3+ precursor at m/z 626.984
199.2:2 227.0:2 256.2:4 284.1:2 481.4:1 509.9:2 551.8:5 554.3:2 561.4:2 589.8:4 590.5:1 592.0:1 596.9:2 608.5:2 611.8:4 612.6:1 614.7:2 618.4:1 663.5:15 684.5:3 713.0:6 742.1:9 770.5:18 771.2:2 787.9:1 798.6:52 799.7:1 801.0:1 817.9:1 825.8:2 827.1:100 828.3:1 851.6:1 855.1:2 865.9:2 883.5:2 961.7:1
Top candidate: no confident match

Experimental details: Species: Homo sapiens. Sample conditions: genotype: G6PD site-specific acetyl-lysine K89; extract: in-gel trypsin digest of G6PD band. Cleaved with trypsin. How were the spectra acquired? On LTQ Orbitrap, using CID. Fragment m/z values are accurate only to about 0.5.